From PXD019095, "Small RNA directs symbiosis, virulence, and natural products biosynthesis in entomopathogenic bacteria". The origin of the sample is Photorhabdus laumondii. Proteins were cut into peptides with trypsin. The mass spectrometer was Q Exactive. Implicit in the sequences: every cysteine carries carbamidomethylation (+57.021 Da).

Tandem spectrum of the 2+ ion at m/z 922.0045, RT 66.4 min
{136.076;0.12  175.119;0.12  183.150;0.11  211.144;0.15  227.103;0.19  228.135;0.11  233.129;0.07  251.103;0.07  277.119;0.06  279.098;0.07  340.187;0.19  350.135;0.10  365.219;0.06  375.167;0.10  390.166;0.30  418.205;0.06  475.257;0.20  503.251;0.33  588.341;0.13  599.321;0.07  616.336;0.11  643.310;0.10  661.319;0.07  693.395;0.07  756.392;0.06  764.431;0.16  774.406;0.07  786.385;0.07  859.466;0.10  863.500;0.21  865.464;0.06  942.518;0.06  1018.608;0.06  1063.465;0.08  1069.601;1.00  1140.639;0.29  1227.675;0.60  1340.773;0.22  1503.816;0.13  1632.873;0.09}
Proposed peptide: LPEYLSAPITQLVQDR
Conf.: confident
Mass error: +3.1 ppm
Matched intensity: 74%
Cleavages seen: 10 of 15
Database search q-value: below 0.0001
Protein: Uncharacterized protein (GPY51_02375, A0A6L9JI40)
Peak labels: 175.119: y1 +R, 418.205: y3 +QD, 859.466: y7, 1069.601: y9 +PI, 1140.639: y10 +A, 1227.675: y11 +S, 1503.816: y13 +YL, 1632.873: y14 +E, 865.464: y15²⁺ +P, 211.144: b2 +LP, 340.187: b3 +E, 503.251: b4 +Y, 616.336: b5 +L, 774.406: b7 +SA, 756.392: b7-H2O, 183.150: a2, 475.257: a4, 588.341: a5, 227.103: internal-PE, 228.135: internal-VQ, 390.166: internal-PEY, 661.319: internal-PEYLSA, 136.076: immonium Y
Likely co-fragmented peptide: DYAIWHNYYNSPYNVVATQVFAK, charge 3, m/z 921.78; its peaks: 279.098: b2, 350.135: b3, 365.219: y3, 693.395: y6, 764.431: y7, 863.500: y8, 1063.465: b8